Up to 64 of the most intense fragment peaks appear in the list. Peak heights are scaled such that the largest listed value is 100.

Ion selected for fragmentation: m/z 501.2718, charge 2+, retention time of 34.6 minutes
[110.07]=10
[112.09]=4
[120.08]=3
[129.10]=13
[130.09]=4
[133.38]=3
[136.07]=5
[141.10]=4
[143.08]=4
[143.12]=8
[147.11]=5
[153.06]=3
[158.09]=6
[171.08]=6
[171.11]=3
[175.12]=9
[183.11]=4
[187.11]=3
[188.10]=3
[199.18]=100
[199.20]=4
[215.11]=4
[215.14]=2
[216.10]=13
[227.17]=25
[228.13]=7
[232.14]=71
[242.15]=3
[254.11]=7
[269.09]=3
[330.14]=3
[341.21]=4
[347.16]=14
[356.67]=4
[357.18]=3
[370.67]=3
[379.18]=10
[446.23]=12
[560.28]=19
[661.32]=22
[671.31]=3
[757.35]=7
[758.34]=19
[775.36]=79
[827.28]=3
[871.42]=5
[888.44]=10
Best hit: LLNTNVDGR
Posterior probability: 99%
Lower-ranked matches: none in contention
Modifications: none
Chemical formula: C41H72N14O15
Precursor error: -1.1 ppm
Intensity explained: 80%
Bonds covered: 8 of 8
Protein match: Ribosomal 40S subunit protein S18A (DASC09_021080, A0AAV5QKU0)
Order taken from the database: none
Annotation: 112.09 [immonium R-NH3], 158.09 [y1-NH3], 175.12 [y1], 188.10 [internal NT-CO], 199.18 [a2], 215.11 [y2-NH3], 216.10 [internal NT], 227.17 [b2], 228.13 [internal LN], 232.14 [y2], 330.14 [y3-NH3], 341.21 [b3], 347.16 [y3], 379.18 [y7-H2O(2+)], 446.23 [y4], 560.28 [y5], 661.32 [y6], 757.35 [y7-H2O], 758.34 [y7-NH3], 775.36 [y7], 871.42 [y8-NH3], 888.44 [y8]

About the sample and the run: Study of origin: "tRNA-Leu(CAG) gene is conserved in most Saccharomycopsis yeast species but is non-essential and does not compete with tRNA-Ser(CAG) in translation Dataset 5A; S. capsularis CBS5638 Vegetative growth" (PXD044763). The sample was prepared from Saccharomycopsis capsularis. Sample conditions: strain: CBS5638; material: cells; time: 3 days (vegetative growth); medium: YPD agar. The peptides come from proteins digested with trypsin. Run on Q Exactive, fragmented with HCD.